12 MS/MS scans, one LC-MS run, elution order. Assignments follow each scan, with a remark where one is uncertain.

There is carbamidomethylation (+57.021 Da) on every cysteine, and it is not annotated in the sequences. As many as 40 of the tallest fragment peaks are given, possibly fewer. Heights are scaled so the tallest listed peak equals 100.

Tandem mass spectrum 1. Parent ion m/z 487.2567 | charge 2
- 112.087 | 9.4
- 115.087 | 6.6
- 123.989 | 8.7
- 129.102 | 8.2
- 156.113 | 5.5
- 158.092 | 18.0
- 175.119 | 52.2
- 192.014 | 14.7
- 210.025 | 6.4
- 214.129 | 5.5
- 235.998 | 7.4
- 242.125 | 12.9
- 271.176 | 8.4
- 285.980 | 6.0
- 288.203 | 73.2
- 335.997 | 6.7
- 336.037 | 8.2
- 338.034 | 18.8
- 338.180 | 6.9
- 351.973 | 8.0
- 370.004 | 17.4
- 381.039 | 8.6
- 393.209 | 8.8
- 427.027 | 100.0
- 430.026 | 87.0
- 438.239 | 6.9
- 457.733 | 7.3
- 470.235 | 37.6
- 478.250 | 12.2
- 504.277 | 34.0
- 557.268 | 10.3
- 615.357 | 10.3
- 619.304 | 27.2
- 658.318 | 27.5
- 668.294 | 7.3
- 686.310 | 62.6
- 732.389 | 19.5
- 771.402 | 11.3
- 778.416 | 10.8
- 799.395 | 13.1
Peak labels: 175.12 is y1 | 288.20 is y2 | 504.28 is y4 | 619.30 is y5 | 732.39 is y6 | 242.13 is b2 | 470.24 is b4 | 557.27 is b5 | 686.31 is b6 | 799.40 is b7 | 158.09 is y1-NH3 | 271.18 is y2-NH3 | 338.18 is b3-NH3 | 668.29 is b6-H2O | 214.13 is a2 | 658.32 is a6 | 771.40 is a7 | 478.25 is prec-H2O^2 | 112.09 is Imm-R-NH3
Call: [+27.9949]-GRLDSELR
Reliability: 85%

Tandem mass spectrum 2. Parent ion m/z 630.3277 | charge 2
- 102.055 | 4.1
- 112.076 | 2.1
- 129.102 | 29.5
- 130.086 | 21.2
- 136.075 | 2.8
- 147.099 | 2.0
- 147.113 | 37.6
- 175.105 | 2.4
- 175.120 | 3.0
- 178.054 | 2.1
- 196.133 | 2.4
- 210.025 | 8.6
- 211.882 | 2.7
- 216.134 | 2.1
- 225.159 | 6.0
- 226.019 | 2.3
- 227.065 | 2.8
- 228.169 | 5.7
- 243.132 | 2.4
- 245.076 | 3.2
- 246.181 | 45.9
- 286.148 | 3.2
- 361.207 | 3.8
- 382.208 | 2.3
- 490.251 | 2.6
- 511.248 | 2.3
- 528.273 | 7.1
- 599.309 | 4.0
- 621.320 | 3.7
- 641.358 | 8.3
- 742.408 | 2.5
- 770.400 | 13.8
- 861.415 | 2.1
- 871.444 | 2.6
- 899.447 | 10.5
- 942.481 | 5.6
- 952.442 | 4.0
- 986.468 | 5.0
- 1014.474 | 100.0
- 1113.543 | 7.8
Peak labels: 147.11 is y1 | 246.18 is y2 | 361.21 is y3 | 490.25 is y4 | 861.42 is y7 | 286.15 is b2 | 528.27 is b4 | 641.36 is b5 | 770.40 is b6 | 899.45 is b7 | 1014.47 is b8 | 1113.54 is b9 | 129.10 is y1-H2O | 130.09 is y1-NH3 | 228.17 is y2-H2O | 382.21 is b3-NH3 | 511.25 is b4-NH3 | 102.06 is a1 | 742.41 is a6 | 871.44 is a7 | 621.32 is prec-H2O^2 | 227.07 is internal ED-H2O | 243.13 is internal LE | 245.08 is internal ED
Call: [+27.9949]-TRLELEEDVK
Reliability: 80%

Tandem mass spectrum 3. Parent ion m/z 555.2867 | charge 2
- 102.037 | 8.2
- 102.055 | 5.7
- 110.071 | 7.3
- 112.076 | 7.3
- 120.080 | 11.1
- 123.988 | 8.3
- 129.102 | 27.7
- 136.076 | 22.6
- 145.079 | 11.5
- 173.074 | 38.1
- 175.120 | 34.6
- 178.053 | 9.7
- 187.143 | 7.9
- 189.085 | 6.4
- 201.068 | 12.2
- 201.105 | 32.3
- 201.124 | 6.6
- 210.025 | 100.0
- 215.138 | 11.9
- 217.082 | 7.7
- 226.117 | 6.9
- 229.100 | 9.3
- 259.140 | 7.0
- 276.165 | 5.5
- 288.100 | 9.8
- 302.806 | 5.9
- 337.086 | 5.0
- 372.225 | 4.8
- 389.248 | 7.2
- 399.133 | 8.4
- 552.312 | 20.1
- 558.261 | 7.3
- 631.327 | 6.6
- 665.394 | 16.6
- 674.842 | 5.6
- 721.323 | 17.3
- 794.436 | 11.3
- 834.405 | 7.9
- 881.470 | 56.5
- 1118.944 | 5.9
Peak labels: no ion series assigned
Call: unknown

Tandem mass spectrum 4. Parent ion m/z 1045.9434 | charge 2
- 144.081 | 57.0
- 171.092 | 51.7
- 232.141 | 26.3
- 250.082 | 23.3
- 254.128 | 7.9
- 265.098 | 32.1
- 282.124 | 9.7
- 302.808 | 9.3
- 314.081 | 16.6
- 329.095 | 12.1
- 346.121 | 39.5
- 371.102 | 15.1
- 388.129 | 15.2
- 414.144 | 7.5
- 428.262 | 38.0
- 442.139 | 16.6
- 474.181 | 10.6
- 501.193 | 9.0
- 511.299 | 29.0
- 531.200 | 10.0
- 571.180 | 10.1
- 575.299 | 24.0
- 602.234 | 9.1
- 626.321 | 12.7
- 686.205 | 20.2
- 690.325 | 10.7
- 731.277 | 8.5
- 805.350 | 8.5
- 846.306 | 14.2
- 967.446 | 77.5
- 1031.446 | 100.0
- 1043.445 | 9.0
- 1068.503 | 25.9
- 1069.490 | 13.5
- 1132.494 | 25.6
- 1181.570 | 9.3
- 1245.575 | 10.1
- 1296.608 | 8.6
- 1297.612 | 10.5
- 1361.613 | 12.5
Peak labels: 232.14 is y2 | 428.26 is y4 | 575.30 is y5 | 690.33 is y6 | 805.35 is y7 | 1031.45 is y9 | 1132.49 is y10 | 1245.58 is y11 | 346.12 is b2 | 474.18 is b3 | 531.20 is b4 | 602.23 is b5 | 731.28 is b6 | 846.31 is b7 | 511.30 is y5-CH4SO | 626.32 is y6-CH4SO | 967.45 is y9-CH4SO | 1296.61 is y12-CH4SO | 1297.61 is y12-CH4SO iso1
Call: [+27.9949]-WMQGAEDLTPEDDM[+15.9949]PVGR
Reliability: 90%

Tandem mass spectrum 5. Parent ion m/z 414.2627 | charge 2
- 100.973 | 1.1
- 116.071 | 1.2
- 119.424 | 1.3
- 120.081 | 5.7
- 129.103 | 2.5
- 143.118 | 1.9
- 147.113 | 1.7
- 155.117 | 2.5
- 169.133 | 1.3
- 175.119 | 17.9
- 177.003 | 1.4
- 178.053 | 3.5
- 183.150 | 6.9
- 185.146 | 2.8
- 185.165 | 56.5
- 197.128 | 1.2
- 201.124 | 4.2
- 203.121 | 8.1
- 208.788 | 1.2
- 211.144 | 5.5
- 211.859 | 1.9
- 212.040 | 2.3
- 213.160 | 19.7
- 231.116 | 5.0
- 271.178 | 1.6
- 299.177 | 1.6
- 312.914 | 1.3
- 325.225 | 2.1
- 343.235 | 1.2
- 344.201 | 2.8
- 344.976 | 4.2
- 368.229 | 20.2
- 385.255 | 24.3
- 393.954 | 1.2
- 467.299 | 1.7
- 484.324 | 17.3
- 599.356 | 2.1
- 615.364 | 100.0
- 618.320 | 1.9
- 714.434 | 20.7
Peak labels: 175.12 is y1 | 385.26 is y3 | 484.32 is y4 | 615.36 is y5 | 714.43 is y6 | 213.16 is b2 | 344.20 is b3 | 368.23 is y3-NH3 | 467.30 is y4-NH3 | 185.17 is a2 | 183.15 is internal LP-CO | 203.12 is internal VM-CO | 211.14 is internal LP | 231.12 is internal VM
Call: IVMVLPR
Reliability: 98%

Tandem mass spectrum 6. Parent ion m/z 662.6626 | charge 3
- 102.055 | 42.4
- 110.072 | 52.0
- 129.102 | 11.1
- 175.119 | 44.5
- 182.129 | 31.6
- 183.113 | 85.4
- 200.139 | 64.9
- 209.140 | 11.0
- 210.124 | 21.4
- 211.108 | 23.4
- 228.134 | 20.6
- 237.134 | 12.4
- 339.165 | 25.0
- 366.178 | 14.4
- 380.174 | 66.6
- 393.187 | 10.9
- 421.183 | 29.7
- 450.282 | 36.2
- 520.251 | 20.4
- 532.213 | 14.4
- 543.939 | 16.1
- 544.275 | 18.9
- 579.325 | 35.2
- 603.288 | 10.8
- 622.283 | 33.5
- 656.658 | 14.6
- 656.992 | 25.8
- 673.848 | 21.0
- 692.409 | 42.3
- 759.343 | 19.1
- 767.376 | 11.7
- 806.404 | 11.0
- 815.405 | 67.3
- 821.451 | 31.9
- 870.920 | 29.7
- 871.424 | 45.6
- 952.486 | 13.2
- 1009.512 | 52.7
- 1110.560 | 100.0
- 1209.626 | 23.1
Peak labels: 175.12 is y1 | 450.28 is y3 | 579.33 is y4 | 692.41 is y5 | 821.45 is y6 | 952.49 is y7 | 1009.51 is y8 | 1110.56 is y9 | 1209.63 is y10 | 673.85 is y11^2 | 815.41 is y14^2 | 543.94 is y14^3 | 228.13 is b2 | 806.40 is y14-H2O^2 | 870.92 is y15-H2O^2 | 210.12 is b2-H2O | 211.11 is b2-NH3 | 339.17 is b3-H2O | 622.28 is b6-H2O | 759.34 is b7-H2O | 380.17 is b7-H2O^2 | 200.14 is a2 | 656.66 is prec-H2O^3 | 656.99 is prec-NH3^3 | 209.14 is internal HV-CO | 237.13 is internal HV | 366.18 is internal EHV | 421.18 is internal PGEH | 520.25 is internal PGEHV | 102.06 is Imm-E | 110.07 is Imm-H | 544.28 is y14^3 iso1 | 871.42 is y15-H2O^2 iso1
Call: QVEPGEHVTGMELEFKR
Reliability: 99%

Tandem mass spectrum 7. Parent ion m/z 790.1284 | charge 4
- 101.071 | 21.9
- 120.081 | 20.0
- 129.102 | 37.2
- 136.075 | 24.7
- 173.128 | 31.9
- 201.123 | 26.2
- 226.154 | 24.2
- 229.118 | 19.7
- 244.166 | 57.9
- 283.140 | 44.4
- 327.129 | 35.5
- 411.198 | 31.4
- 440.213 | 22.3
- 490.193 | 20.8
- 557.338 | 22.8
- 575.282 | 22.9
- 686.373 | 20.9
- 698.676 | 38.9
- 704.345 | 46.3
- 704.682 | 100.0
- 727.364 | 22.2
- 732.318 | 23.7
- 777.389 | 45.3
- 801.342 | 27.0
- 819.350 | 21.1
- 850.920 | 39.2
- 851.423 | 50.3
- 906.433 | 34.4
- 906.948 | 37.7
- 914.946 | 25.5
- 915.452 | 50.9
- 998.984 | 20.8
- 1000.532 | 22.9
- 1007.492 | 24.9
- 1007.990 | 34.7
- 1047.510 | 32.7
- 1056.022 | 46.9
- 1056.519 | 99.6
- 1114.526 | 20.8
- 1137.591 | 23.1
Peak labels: 244.17 is y2 | 557.34 is y5 | 686.37 is y6 | 1000.53 is y9 | 1137.59 is y10 | 777.39 is y13^2 | 850.92 is y14^2 | 914.95 is y15^2 | 1007.49 is y17^2 | 1056.02 is y18^2 | 704.35 is y18^3 | 201.12 is b2 | 440.21 is b4 | 732.32 is b6 | 819.35 is b7 | 129.10 is y1-H2O | 226.15 is y2-H2O | 906.43 is y15-NH3^2 | 998.98 is y17-NH3^2 | 1047.51 is y18-NH3^2 | 801.34 is b7-H2O | 173.13 is a2 | 229.12 is internal ID | 283.14 is internal PGQ | 327.13 is internal SQE[-18.0106] | 411.20 is internal PGQQ | 490.19 is internal SQE[-18.0106]Y | 101.07 is Imm-Q | 120.08 is Imm-F | 136.08 is Imm-Y | 704.68 is y18^3 iso1 | 851.42 is y14^2 iso1 | 915.45 is y15^2 iso1 | 1007.99 is y17^2 iso1 | 1056.52 is y18^2 iso1
Call: LSQE[-18.0106]YESIDPGQQFTWEHSNLEANKPK
Reliability: 60%
Other candidates: LSQEYE[-18.0106]SIDPGQQFTWEHSNLEANKPK - 15%; LSQEYES[-18.0106]IDPGQQFTWEHSNLEANKPK - 5%
The fragments leave the site open.

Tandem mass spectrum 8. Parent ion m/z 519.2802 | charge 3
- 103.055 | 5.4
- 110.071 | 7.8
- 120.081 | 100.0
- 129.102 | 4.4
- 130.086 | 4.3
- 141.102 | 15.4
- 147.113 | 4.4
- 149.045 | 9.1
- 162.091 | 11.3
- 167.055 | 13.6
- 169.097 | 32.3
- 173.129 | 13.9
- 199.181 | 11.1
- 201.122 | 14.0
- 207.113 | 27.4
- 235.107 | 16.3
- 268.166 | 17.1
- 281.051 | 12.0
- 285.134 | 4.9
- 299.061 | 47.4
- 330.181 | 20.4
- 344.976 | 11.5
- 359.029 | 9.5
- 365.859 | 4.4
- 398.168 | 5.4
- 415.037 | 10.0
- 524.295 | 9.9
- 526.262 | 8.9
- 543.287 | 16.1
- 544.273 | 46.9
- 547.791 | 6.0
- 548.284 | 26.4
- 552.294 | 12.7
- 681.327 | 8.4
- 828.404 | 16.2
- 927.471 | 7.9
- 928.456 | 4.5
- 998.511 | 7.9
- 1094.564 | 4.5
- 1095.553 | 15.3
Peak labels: 147.11 is y1 | 544.27 is y5 | 681.33 is y6 | 828.40 is y7 | 927.47 is y8 | 998.51 is y9 | 1095.55 is y10 | 548.28 is y10^2 | 235.11 is b2 | 129.10 is y1-H2O | 130.09 is y1-NH3 | 330.18 is b3-H2O | 207.11 is a2 | 141.10 is internal PA-CO | 169.10 is internal PA | 173.13 is internal SI-CO | 201.12 is internal SI | 268.17 is internal PAV | 285.13 is internal FH | 398.17 is internal PGNQ[+0.9840] | 552.29 is internal PAVFH | 110.07 is Imm-H | 120.08 is Imm-F
Call: FSILPAVFHPGNQ[+0.9840]K
Reliability: 60%
Other candidates: FSILPAVFHPGN[+0.9840]QK - 35%
The fragments leave the site open.

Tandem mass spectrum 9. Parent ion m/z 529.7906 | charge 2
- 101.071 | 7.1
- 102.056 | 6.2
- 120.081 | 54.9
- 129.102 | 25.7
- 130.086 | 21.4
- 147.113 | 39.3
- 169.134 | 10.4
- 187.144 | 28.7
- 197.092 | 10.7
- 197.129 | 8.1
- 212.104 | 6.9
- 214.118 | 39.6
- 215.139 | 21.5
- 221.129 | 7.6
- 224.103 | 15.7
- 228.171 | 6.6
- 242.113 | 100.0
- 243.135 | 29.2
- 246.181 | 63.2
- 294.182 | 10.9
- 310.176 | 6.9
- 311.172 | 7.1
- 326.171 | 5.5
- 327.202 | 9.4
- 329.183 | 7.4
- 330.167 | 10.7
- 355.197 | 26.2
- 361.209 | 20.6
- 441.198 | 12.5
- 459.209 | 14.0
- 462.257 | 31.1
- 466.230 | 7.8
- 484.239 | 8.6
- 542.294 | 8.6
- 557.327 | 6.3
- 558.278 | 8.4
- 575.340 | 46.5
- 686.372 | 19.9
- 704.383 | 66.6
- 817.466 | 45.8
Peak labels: 147.11 is y1 | 246.18 is y2 | 361.21 is y3 | 462.26 is y4 | 575.34 is y5 | 704.38 is y6 | 817.47 is y7 | 242.11 is b2 | 355.20 is b3 | 484.24 is b4 | 129.10 is y1-H2O | 130.09 is y1-NH3 | 228.17 is y2-H2O | 557.33 is y5-H2O | 686.37 is y6-H2O | 224.10 is b2-H2O | 466.23 is b4-H2O | 214.12 is a2 | 327.20 is a3 | 187.14 is internal LT-CO | 197.13 is internal LT-H2O | 215.14 is internal LT | 243.14 is internal LE | 330.17 is internal LTD | 459.21 is internal ELTD | 102.06 is Imm-E
Call: [+27.9949]-NVLELTDVK
Reliability: 90%

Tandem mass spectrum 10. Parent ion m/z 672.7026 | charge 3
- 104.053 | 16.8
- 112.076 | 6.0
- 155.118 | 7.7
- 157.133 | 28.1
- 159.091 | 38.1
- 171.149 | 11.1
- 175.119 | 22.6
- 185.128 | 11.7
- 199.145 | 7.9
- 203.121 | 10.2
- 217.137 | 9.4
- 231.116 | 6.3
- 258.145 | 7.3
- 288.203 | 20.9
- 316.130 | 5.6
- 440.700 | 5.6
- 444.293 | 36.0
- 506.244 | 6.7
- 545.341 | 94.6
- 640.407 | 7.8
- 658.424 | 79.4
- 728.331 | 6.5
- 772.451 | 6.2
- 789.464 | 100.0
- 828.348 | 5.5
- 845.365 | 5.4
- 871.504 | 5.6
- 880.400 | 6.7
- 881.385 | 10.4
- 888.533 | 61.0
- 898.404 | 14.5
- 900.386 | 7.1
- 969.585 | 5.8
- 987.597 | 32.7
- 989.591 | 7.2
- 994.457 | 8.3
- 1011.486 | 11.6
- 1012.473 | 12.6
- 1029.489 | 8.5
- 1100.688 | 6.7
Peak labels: 175.12 is y1 | 288.20 is y2 | 444.29 is y3 | 545.34 is y4 | 658.42 is y5 | 789.46 is y6 | 888.53 is y7 | 987.60 is y8 | 1100.69 is y9 | 185.13 is b2 | 728.33 is b6 | 871.50 is y7-NH3 | 969.59 is y8-H2O | 898.40 is b8-H2O | 1011.49 is b9-H2O | 1012.47 is b9-NH3 | 157.13 is a2 | 171.15 is internal VV-CO | 199.15 is internal VV | 203.12 is internal VM-CO | 231.12 is internal VM | 258.15 is internal TK[+27.9949] | 316.13 is internal WE | 104.05 is Imm-M | 159.09 is Imm-W
Call: ALWENNSTIVVMLTK[+27.9949]LR
Reliability: 90%

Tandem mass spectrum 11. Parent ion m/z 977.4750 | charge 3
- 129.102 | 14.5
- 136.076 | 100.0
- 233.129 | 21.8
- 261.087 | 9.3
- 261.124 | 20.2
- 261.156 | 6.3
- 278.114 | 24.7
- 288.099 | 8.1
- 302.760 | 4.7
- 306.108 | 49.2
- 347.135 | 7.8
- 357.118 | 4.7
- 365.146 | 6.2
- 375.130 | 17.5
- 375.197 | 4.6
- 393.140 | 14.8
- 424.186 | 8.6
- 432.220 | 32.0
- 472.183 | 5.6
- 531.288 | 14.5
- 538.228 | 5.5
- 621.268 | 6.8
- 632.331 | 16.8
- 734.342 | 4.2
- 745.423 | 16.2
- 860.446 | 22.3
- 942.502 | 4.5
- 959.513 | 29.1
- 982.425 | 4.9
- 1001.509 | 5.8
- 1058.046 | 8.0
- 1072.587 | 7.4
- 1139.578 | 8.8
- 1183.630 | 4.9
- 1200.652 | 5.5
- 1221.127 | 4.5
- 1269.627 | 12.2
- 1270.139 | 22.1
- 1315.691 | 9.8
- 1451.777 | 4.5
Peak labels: 261.16 is y2 | 375.20 is y3 | 432.22 is y4 | 531.29 is y5 | 632.33 is y6 | 745.42 is y7 | 860.45 is y8 | 959.51 is y9 | 1072.59 is y10 | 1200.65 is y11 | 1315.69 is y12 | 1058.05 is y19^2 | 1139.58 is y20^2 | 1221.13 is y21^2 | 1269.63 is y22^2 | 306.11 is b2 | 393.14 is b3 | 129.10 is y1-H2O | 942.50 is y9-NH3 | 1183.63 is y11-NH3 | 288.10 is b2-H2O | 375.13 is b3-H2O | 472.18 is b4-H2O | 278.11 is a2 | 365.15 is a3 | 233.13 is internal PY-CO | 261.12 is internal PY | 424.19 is internal PYY | 538.23 is internal PYYN | 136.08 is Imm-Y | 1270.14 is y22^2 iso1
Call: [+27.9949]-NYSPYYNTIDDLKDQIVDLTVGNNK
Reliability: 80%
Other candidates: NYS[+27.9949]PYYNTIDDLKDQIVDLTVGNNK - 5%
The fragments leave the site open.

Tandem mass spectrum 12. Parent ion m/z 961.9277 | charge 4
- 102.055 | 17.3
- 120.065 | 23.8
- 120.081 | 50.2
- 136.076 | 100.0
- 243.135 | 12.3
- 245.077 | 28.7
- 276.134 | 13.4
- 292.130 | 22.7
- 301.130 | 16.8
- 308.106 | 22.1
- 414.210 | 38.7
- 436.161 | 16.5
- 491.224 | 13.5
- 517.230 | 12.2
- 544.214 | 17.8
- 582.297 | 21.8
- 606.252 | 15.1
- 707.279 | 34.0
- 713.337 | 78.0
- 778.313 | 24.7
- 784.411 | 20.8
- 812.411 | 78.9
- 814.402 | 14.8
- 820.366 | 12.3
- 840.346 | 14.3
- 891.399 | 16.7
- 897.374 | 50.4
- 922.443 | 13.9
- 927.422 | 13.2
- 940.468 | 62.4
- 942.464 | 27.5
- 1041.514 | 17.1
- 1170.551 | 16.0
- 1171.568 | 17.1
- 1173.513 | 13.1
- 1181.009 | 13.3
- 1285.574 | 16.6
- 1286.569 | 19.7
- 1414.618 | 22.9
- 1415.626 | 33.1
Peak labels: 120.07 is y1 | 491.22 is y4 | 606.25 is y5 | 840.35 is y7 | 897.37 is y8 | 1173.51 is y10 | 1415.63 is y12 | 414.21 is b3 | 582.30 is b5 | 713.34 is b6 | 812.41 is b7 | 940.47 is b8 | 1041.51 is b9 | 1170.55 is b10 | 1285.57 is b11 | 1414.62 is b12 | 922.44 is b8-H2O | 102.06 is a1 | 784.41 is a7 | 243.14 is internal LE | 245.08 is internal ED | 276.13 is internal QF | 292.13 is internal YQ | 301.13 is internal HY | 308.11 is internal FC | 436.16 is internal QFC | 120.08 is Imm-F | 136.08 is Imm-Y | 1286.57 is b11 iso1
Call: [+27.9949]-TQRPAMVQTEDEYQFCFQAALEYLGSFDHYAT
Reliability: 90%

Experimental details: Species listed for the study: Mus musculus and Rattus norvegicus. Recorded for this sample: genotype: T178B knockdown (shRNA); treatment: affinity purification with anti-PTPRS; method: Q Exactive HF-X, HCD top25. Digestion: trypsin.